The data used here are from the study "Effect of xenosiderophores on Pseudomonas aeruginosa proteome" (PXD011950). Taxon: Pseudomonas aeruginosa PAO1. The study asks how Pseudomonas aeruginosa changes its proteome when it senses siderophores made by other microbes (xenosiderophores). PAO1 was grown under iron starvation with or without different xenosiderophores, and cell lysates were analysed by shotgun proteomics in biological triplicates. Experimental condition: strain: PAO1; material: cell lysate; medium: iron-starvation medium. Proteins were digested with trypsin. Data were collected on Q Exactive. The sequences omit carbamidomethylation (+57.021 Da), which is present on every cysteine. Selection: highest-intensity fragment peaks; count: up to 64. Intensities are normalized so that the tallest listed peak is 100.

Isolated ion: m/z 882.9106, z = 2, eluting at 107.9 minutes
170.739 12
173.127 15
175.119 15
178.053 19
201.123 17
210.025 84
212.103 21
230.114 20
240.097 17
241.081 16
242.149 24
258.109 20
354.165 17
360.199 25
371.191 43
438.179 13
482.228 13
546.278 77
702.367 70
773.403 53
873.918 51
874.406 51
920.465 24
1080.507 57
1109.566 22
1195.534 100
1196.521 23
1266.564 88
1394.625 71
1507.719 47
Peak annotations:
1195.534 y10
1266.564 y11
546.278 y4
1394.625 y12
702.367 y6
1080.507 y9
773.403 y7
874.406 precursor-NH3^2+
1507.719 y13
371.191 b3
360.199 y3
242.149 internal LQ
920.465 y8
258.109 b2
230.114 a2
240.097 b2-H2O
354.165 b3-NH3
241.081 b2-NH3
175.119 y1
482.228 b4-NH3
Likeliest peptide: QELQADCFAGVWANR
Probability correct: 0.99
Modified residues: only the fixed ones
Calculated monoisotopic mass: 1763.8050 Da
Precursor error: +1.0 ppm
Intensity explained: 75%
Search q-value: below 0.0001
Protein match: Neutral zinc metallopeptidase (PA4717, Q9HV81)
Position in protein: 210-224
Measured neutral mass: 1763.807 Da
Residues whose order the peaks leave open: Q1-E2, G10-V11, A13-N14